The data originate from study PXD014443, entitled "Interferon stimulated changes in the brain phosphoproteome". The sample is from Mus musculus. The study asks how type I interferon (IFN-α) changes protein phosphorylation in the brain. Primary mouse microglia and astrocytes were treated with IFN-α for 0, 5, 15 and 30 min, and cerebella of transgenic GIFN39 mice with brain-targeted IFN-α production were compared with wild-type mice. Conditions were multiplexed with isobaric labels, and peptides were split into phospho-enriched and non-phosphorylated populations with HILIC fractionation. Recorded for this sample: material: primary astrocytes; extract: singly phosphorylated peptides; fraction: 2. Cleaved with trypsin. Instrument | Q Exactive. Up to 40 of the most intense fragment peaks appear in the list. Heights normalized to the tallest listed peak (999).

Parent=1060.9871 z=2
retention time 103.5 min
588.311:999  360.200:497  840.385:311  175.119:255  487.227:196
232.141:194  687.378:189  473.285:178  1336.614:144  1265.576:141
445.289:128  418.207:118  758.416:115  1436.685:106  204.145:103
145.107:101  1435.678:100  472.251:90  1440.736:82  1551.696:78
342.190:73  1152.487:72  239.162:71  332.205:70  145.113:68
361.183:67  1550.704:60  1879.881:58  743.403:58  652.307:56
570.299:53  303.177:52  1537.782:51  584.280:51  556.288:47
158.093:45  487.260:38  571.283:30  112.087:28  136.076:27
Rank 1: (itraq4)-SQIDVALS(ph)QDSTYQGER - 98%
Calculated monoisotopic mass: 2119.9545 Da
Precursor error: +2.4 ppm
Bond coverage: 10 of 16
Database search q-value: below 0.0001
Protein: Regulator of nonsense transcripts 1 (Upf1, Q9EPU0)
Position in protein: 1095-1111
Residues whose order the peaks leave open: L7-D10, S11-T12, Y13-Q14, G15-E16
Peaks accounted for:
588.311:999(b4)  360.200:497(b2)  840.385:311(y7)  175.119:255(y1)  487.227:196(unassigned)
232.141:194(b1)  687.378:189(b5)  473.285:178(b3)  1336.614:144(y12-H3PO4)  1265.576:141(y11-H3PO4)
445.289:128(a3)  418.207:118(unassigned)  758.416:115(b6)  1436.685:106(y13-H3PO4 M+1)  204.145:103(a1)
145.107:101(unassigned)  1435.678:100(y13-H3PO4)  472.251:90(unassigned)  1440.736:82(unassigned)  1551.696:78(y14-H3PO4 M+1)
342.190:73(b2-H2O)  1152.487:72(y10-H3PO4)  239.162:71(unassigned)  332.205:70(a2)  145.113:68(unassigned)
361.183:67(y3)  1550.704:60(y14-H3PO4)  1879.881:58(unassigned)  743.403:58(unassigned)  652.307:56(y5)
570.299:53(b4-H2O)  303.177:52(unassigned)  1537.782:51(unassigned)  584.280:51(unassigned)  556.288:47(unassigned)
158.093:45(y1-NH3)  487.260:38(unassigned)  571.283:30(b4-NH3)  112.087:28(R-NH3 immonium)  136.076:27(Y immonium)